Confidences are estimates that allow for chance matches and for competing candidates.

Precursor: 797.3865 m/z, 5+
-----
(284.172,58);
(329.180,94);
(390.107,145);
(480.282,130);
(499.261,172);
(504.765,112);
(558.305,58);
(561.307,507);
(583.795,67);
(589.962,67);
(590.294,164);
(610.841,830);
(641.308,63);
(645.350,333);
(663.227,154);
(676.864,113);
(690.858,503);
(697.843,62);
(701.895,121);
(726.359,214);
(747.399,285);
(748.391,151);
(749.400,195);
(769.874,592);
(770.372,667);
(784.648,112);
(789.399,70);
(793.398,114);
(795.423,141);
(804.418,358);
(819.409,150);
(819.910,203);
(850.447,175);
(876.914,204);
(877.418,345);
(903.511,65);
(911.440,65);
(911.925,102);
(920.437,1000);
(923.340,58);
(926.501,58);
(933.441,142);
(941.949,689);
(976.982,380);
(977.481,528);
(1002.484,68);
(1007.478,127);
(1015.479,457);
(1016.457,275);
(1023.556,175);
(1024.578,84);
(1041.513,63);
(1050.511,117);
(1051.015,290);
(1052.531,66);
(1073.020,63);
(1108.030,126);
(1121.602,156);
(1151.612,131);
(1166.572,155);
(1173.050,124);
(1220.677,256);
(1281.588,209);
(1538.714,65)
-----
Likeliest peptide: HSENLRGITLVC[Carbamidomethyl]LNC[Carbamidomethyl]DFLSDVSGLDNMATHLSQHK as its M+1 isotope, strong
Modifications: carbamidomethylation on C12 and carbamidomethylation on C15
Theoretical neutral mass: 3980.8931 Da
Matched intensity: 82%
Cleavages seen: 22 of 34
Neutral mass: 3981.896 Da (M+1 peak)
Peaks accounted for: 284.172 -> y2+, 329.180 -> internal-LSQ, 390.107 -> internal-NC[Carbamidomethyl]D, 499.261 -> y4+, 504.765 -> b9++, 561.307 -> b10++, 583.795 -> y10++, 589.962 -> b15+++, 590.294 -> b15+++ isotope, 610.841 -> b11++, 641.308 -> y11++, 690.858 -> b12++, 697.843 -> y12++, 726.359 -> y13++, 747.399 -> b13++, 749.400 -> y6+, 769.874 -> y14++, 770.372 -> y14++ isotope, 795.423 -> b14-H2O++, 804.418 -> b14++, 819.409 -> y15++, 819.910 -> y15++ isotope, 850.447 -> y7+, 876.914 -> y16++, 877.418 -> y16++ isotope, 911.440 -> y17-H2O++, 911.925 -> y17-NH3++, 920.437 -> y17++, 933.441 -> b16-NH3++, 941.949 -> b16++, 976.982 -> y18++, 977.481 -> b26+++, 1015.479 -> b17++, 1041.513 -> y19-H2O++, 1050.511 -> y19++, 1051.015 -> y19++ isotope, 1052.531 -> y9+, 1108.030 -> y20++, 1121.602 -> b10+, 1166.572 -> y10+, 1173.050 -> b20++, 1220.677 -> b11+, 1281.588 -> y11+, 1538.714 -> y14+

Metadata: Material from Homo sapiens was analysed. Sample details: strain: U2OS; treatment: untreated; time: 0 h; extract: His10-SUMO-2 conjugate purification (denaturing). Proteins were digested with trypsin. Fragmentation was carried out by HCD.